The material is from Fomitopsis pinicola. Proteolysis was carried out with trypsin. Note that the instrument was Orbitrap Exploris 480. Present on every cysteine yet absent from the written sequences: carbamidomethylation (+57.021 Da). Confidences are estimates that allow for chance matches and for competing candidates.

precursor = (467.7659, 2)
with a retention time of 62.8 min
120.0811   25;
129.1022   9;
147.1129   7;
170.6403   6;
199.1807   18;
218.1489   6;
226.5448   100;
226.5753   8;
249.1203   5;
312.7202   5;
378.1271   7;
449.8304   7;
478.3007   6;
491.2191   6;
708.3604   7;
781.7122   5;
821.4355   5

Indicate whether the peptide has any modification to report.
None to report.

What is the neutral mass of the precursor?
First m/z − 1.00728, then × 2: 933.517 Da.

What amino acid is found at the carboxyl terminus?
Lysine, K.

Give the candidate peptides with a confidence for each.
LLDDFIAK, probability 99%

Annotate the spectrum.
120.0811 [immonium F]; 199.1807 [a2]; 129.1022 [y1-18]; 708.3604 [y6]; 378.1271 [internal-DDF]; 147.1129 [y1]; 478.3007 [y4]; 218.1489 [y2]; 821.4355 [y7]

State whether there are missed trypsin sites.
None.

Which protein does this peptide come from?
Synaptobrevin homolog YKT6 (DAEQUDRAFT_747296, A0A165LSI1, Daedalea quercina), residues 100 to 107; number of other genes with the same peptide: 1.